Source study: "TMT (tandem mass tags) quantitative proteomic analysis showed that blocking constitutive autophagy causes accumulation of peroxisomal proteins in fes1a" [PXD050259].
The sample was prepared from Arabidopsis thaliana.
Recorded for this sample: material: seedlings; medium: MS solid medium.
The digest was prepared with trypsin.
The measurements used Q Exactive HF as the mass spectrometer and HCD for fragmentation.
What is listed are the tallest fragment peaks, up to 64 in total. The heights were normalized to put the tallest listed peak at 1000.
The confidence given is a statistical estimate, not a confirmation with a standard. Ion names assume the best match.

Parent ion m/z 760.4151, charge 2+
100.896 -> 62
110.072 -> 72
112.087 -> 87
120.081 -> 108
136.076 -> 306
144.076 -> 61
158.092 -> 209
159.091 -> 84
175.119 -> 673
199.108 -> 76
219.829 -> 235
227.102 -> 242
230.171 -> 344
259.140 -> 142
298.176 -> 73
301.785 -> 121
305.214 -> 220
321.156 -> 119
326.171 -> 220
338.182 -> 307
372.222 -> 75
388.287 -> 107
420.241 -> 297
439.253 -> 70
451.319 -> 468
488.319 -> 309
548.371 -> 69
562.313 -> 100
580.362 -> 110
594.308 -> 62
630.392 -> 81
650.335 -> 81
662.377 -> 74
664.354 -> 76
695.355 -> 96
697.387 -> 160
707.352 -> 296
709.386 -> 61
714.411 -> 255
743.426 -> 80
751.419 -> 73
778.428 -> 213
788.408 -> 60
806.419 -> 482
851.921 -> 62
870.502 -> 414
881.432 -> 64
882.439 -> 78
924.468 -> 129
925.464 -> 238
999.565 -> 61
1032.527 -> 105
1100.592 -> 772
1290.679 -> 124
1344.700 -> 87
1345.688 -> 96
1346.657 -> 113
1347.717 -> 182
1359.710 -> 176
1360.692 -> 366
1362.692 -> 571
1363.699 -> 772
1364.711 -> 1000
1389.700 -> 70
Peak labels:
112.087 immonium R-NH3
158.092 y(1)-NH3
175.119 y(1)
259.140 y(2)-NH3
305.214 intact tag
326.171 int VPE
372.222 y(3)-NH3
420.241 b(1)
439.253 int PEVL
488.319 y(4)
650.335 b(3)
697.387 y(6)-NH3
707.352 b(4)
714.411 y(6)
751.419 precursor-H2O++
778.428 a(5)
788.408 b(5)-H2O
806.419 b(5)
870.502 y(8)
1032.527 b(7)
1100.592 y(10)
Call: [TMTpro]-DTEGVPEVLTR
Match probability: 99%
Other contenders: n/a
Modified residues: a TMTpro tag on the N-terminus; Theoretical neutral mass: 1518.8214 Da; Matched intensity: 40%; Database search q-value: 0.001; Protein match: Probable plastid-lipid-associated protein 13, chloroplastic (PAP13, Q8S9M1); Neutral mass: 1518.816 Da